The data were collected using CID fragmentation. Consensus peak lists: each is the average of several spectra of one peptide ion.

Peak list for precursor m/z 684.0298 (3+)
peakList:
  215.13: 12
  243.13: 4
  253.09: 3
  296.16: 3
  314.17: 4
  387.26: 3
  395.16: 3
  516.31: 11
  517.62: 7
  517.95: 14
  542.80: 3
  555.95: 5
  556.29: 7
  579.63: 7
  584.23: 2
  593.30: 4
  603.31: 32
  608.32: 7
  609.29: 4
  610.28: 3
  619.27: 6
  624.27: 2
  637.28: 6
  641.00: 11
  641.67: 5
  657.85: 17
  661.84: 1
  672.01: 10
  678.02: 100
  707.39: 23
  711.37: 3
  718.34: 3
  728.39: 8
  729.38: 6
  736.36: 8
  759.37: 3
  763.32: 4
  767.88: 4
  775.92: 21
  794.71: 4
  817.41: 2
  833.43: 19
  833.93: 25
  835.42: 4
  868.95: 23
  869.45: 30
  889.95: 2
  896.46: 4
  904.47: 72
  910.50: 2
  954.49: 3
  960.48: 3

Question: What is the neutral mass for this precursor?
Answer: A neutral mass of 2049.068 Da follows from (m/z − 1.00728) × 3.

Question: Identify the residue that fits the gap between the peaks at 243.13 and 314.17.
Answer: Subtraction gives 71.04, which matches the residue mass of alanine (A) (71.04).

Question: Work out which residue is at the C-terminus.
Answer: R, that is, arginine.

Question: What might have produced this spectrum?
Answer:
- EIAADHVVMLSRPDELVR (prob. 99%)

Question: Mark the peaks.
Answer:
- a2, 215.13
- b2, 243.13
- internal DH, 253.09
- b3-H2O, 296.16
- b3, 314.17
- y3, 387.26
- internal AADH, 395.16
- y4, 516.31
- y9++, 542.80
- y15+++, 579.63
- y16+++, 603.31
- y10++, 608.32
- a6, 609.29
- b6-H2O, 619.27
- b6, 637.28
- y17+++, 641.00
- y11++, 657.85
- b12++, 661.84
- p-H2O+++, 678.02
- y12++, 707.39
- b7-H2O, 718.34
- y6, 728.39
- y6 isotope, 729.38
- b7, 736.36
- b14-NH3++, 759.37
- b14++, 767.88
- y13++, 775.92
- b8-H2O, 817.41
- y14++, 833.43
- y14++ isotope, 833.93
- b8, 835.42
- y15++, 868.95
- y15++ isotope, 869.45
- y16++, 904.47
- y8-NH3, 954.49